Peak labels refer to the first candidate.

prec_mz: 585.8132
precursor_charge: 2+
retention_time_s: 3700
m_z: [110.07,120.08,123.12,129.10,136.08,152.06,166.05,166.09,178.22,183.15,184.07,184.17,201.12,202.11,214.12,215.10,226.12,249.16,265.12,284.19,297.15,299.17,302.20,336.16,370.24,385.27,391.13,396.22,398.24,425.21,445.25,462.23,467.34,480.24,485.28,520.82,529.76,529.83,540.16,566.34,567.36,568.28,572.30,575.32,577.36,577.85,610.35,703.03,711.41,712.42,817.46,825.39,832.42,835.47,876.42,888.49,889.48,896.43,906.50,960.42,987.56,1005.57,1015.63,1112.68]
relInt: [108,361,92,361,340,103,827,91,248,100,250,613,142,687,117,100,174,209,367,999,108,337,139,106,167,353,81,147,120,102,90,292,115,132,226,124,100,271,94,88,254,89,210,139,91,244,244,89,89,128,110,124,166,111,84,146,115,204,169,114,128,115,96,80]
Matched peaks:
166.05,y(1)
265.12,y(2)
336.16,y(3)
832.42,y(8)
226.12,b(2)
396.22,b(4)
610.35,b(6)
835.47,b(8)
906.50,b(9)
1005.57,b(10)
201.12,y(2)-64
480.24,b(5)-17
817.46,b(8)-18
888.49,b(9)-18
889.48,b(9)-17
987.56,b(10)-18
297.15,internal-PQA
299.17,internal-QAV
Ranked matches: {"QPLGTLPQAVM[Oxidation]": "99%"}
Chemical formula: C51H87N13O16S | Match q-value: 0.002 | Species: Homo sapiens | Neutral mass: 1169.612 Da

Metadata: The sample originates from Homo sapiens. Recorded for this sample: extract: HLA-I bound peptides (immunoprecipitation). Digestion protocol: none (no protease). MS2 spectra: HCD, acquired on Orbitrap Fusion Lumos.